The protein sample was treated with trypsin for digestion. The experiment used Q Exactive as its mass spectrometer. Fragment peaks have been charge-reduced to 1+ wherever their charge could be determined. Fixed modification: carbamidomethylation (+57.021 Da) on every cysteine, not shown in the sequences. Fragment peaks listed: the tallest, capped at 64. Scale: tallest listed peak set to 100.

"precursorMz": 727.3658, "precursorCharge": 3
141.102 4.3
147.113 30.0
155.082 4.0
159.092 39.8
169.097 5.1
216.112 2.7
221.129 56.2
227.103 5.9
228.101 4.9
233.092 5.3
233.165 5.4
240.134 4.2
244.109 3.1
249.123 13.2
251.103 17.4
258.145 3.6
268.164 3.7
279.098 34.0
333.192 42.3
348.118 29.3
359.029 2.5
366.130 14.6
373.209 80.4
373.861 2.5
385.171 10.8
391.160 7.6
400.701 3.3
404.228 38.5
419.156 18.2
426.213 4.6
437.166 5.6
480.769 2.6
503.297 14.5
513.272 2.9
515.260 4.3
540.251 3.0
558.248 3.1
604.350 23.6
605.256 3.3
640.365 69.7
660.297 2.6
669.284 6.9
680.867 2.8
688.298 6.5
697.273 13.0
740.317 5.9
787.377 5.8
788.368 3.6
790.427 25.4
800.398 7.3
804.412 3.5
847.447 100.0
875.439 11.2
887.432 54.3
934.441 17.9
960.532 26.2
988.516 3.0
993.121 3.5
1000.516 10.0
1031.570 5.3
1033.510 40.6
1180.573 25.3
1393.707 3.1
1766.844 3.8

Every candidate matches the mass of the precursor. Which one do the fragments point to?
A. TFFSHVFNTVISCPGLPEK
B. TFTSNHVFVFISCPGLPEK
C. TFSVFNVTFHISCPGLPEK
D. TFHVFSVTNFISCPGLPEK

B. Totals of matched b and y ions: 9 for A, 14 for B, 9 for C and 10 for D.

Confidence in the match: 0.99
Peak identities: 147.113 (y1) | 155.082 (PG internal) | 221.129 (a2) | 227.103 (PE internal) | 249.123 (b2) | 258.145 (y2-H2O) | 268.164 (PGL internal) | 373.209 (y3) | 400.701 (y7^2) | 640.365 (y6) | 688.298 (b6) | 787.377 (b7) | 800.398 (y7) | 887.432 (y8) | 934.441 (b8) | 1000.516 (y9) | 1033.510 (b9) | 1180.573 (b10) | 1393.707 (y12)